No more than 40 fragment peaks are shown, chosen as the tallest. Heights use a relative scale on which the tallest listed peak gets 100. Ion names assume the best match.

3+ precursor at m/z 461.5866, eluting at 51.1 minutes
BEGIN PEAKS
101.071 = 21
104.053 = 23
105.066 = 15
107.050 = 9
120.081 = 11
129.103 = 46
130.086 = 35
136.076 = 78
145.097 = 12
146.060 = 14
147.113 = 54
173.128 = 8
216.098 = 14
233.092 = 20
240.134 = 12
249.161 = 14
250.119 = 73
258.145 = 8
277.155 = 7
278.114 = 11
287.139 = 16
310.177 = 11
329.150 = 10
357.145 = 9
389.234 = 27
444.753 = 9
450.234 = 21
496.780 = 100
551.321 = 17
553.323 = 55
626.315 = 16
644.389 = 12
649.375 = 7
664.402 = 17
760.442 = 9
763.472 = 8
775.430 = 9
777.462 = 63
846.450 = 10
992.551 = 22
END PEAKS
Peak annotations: 147.113 is y1, 310.177 is y2, 777.462 is y6, 389.234 is y6++, 992.551 is y8, 496.780 is y8++, 553.323 is y9++, 278.114 is b2, 129.103 is y1-H2O, 130.086 is y1-NH3, 760.442 is y6-NH3, 444.753 is y7-NH3++, 250.119 is a2, 216.098 is internal SQ, 249.161 is internal YL-CO, 277.155 is internal YL, 101.071 is Imm-Q, 136.076 is Imm-Y
Putative peptide: NYLSQPRLTYK
Conf.: 0.99
Modified residues: none
Bonds covered: 5 of 10
From protein: V-type proton ATPase subunit B, brain isoform (Atp6v1b2, P62814)
Measured neutral mass: 1381.738 Da
Order not shown by the fragments: N1-Y2, S4-Q5, P6-T9

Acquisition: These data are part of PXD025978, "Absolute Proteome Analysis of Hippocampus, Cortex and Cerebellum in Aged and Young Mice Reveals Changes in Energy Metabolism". The sample material stems from Mus musculus. Recorded for this sample: strain: C57BL/10J; extract: SDS lysate, MED FASP LysC and trypsin digest. Proteins were digested with trypsin. Mass spectrometer Q Exactive HF, fragmentation HCD.